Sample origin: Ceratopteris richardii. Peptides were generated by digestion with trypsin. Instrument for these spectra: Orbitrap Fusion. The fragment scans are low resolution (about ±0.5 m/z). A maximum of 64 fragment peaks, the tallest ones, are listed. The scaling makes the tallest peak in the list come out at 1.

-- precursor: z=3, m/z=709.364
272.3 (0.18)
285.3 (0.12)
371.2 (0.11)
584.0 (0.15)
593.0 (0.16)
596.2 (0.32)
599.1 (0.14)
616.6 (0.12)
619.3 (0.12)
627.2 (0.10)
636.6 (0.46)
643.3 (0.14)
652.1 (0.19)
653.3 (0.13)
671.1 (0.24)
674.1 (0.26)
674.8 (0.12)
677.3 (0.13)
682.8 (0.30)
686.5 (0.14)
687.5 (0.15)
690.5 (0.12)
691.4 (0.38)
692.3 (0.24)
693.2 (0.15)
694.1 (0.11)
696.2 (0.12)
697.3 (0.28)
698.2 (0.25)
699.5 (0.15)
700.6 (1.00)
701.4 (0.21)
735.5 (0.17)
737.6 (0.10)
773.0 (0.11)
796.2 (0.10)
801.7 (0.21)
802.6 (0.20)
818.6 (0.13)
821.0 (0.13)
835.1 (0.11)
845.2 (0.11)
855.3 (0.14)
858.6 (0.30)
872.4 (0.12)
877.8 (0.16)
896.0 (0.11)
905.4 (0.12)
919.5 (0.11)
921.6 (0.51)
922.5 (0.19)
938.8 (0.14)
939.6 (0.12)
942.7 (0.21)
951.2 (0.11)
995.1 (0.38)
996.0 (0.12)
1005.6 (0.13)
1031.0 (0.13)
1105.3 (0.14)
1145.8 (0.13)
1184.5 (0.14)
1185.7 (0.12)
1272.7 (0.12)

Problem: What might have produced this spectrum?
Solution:
1) HFSDAIALSPTNHVLFSNR: 99%

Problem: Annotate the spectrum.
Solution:
| m/z | ion |
|---|---|
| 272.3 | y2-NH3 |
| 285.3 | b2 |
| 593.0 | y10(2+) |
| 636.6 | y5 or y11(2+) |
| 687.5 | b13-H2O(2+) |
| 735.5 | y6 |
| 872.4 | y7 |
| 919.5 | b17(2+) |
| 921.6 | y17(2+) |
| 942.7 | b9 |
| 995.1 | y18(2+) |
| 1184.5 | y10 |
| 1185.7 | y10+i |

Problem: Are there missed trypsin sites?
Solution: There are none.

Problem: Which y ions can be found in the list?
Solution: y6, y7, y10, y17 and y18.

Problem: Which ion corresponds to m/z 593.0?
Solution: m/z 593.0 is due to y10(2+), that is, the last 10 residues (PTNHVLFSNR), charge 2+.